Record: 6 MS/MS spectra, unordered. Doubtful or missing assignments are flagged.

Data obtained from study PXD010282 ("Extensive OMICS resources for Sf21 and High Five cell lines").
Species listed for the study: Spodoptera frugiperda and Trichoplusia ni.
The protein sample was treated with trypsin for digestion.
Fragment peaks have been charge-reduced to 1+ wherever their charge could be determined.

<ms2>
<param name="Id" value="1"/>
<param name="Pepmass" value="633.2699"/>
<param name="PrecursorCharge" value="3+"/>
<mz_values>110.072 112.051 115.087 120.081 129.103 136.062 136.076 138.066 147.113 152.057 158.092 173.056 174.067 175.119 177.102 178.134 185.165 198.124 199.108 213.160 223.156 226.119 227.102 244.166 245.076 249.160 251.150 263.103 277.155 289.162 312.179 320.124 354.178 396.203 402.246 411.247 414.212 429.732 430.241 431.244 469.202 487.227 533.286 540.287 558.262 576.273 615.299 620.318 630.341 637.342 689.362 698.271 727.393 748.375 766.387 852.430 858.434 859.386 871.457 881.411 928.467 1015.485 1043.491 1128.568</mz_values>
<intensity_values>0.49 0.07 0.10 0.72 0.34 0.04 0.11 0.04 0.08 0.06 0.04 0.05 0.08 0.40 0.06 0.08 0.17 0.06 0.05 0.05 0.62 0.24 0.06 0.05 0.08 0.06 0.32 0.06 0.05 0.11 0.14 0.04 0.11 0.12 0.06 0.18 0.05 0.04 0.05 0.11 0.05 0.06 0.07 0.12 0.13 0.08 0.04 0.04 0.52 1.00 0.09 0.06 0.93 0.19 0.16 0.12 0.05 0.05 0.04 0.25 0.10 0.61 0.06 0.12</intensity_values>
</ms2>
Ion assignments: nothing assigned
Match: unassigned

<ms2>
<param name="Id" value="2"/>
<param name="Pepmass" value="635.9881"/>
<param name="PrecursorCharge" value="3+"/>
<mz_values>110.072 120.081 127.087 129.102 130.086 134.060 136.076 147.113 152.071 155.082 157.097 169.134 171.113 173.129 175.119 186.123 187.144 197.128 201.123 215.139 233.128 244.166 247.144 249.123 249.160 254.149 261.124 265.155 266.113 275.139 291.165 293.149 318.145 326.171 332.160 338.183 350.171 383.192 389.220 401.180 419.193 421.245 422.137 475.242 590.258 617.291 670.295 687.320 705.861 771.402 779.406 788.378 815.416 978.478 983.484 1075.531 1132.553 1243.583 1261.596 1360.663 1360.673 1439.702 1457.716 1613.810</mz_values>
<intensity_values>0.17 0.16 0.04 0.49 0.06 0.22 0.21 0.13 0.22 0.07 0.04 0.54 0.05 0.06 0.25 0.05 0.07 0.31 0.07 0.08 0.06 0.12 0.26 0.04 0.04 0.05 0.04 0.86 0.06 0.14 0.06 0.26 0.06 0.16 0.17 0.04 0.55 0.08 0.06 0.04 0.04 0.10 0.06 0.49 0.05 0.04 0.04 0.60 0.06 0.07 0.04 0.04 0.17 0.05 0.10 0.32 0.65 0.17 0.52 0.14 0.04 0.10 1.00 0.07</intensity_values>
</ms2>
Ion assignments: nothing assigned
Match: no confident match

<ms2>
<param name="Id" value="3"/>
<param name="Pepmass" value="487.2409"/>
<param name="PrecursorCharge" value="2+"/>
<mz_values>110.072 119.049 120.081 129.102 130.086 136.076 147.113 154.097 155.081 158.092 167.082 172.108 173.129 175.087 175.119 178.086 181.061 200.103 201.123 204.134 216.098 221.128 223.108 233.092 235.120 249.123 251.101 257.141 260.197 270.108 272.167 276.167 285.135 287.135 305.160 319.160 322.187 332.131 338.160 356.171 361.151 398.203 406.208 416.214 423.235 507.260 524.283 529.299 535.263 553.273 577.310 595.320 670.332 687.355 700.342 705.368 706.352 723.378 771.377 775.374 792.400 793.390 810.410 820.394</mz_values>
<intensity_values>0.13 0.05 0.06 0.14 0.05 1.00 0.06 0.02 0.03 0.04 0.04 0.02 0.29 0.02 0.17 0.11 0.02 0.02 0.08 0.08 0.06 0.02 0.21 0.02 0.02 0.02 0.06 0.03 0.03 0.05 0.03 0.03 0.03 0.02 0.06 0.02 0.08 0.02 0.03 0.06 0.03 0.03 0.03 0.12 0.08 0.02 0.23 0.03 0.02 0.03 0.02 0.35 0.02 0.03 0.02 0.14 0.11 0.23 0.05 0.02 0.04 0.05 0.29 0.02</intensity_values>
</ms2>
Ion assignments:
175.119  y1+
322.187  y2+
423.235  y3+
524.283  y4+
595.320  y5+
723.378  y6+
810.410  y7+
251.101  b2+
158.092  y1-NH3+
305.160  y2-NH3+
406.208  y3-NH3+
507.260  y4-NH3+
577.310  y5-H2O+
705.368  y6-H2O+
706.352  y6-NH3+
792.400  y7-H2O+
793.390  y7-NH3+
233.092  b2-H2O+
361.151  b3-H2O+
223.108  a2+
172.108  QA-CO internal
200.103  QA internal
216.098  SQ internal
221.128  TF-CO internal
249.123  TF internal
287.135  SQA internal
120.081  imm(F)
136.076  imm(Y)
Match: YSQATTFR
Certainty: 99%
Bond coverage: 7 of 7; Order taken from the database: none

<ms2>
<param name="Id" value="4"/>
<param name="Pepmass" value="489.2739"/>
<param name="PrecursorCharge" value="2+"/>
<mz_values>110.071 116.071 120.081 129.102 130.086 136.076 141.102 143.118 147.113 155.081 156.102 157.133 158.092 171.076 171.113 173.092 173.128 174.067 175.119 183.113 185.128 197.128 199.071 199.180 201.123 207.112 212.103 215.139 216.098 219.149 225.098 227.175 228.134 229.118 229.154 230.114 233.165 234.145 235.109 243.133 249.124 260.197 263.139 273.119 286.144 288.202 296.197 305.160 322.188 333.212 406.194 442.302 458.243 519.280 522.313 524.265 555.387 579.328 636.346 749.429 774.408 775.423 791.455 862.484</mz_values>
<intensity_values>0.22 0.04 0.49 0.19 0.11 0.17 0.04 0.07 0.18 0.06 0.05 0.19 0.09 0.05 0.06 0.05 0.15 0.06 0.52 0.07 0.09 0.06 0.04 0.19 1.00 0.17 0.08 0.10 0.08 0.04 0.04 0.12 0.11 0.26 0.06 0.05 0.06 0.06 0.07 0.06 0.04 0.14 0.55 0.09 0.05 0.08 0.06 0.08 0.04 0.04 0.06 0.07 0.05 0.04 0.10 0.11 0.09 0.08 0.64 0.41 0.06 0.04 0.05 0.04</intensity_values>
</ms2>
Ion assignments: nothing assigned
Match: no peptide assigned

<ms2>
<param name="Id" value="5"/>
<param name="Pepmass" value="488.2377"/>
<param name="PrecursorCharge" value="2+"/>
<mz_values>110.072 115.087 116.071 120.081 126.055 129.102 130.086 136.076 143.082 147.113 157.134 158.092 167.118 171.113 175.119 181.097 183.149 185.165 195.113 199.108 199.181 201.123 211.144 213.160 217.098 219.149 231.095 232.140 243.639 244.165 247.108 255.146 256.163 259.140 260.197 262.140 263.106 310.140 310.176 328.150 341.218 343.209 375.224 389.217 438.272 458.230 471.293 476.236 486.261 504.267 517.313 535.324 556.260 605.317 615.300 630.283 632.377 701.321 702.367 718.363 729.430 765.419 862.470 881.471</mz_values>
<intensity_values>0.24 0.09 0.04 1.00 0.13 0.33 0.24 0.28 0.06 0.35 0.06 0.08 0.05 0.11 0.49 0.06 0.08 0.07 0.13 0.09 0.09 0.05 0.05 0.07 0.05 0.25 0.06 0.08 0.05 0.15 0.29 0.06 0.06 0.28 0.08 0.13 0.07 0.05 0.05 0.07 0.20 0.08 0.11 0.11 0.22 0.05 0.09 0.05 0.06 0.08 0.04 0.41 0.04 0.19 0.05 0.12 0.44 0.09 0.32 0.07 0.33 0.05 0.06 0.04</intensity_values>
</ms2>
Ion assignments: nothing assigned
Match: no confident match

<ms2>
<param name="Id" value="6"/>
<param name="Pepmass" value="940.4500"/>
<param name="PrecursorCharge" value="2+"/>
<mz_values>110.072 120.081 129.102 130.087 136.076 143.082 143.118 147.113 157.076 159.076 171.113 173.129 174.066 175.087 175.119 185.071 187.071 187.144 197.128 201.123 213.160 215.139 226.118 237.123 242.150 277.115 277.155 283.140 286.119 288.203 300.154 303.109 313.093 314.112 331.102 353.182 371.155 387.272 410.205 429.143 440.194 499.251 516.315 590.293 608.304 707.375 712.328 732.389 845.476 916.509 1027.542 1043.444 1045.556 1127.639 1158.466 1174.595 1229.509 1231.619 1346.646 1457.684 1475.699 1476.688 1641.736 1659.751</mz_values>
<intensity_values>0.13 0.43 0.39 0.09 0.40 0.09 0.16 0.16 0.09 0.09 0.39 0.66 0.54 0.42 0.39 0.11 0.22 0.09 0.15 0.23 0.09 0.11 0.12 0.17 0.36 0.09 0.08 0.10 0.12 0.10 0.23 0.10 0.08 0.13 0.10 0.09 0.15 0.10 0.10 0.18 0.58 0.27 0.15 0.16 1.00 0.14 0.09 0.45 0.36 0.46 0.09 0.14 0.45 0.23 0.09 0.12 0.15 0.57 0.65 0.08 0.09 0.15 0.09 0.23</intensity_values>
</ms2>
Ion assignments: nothing assigned
Match: unassigned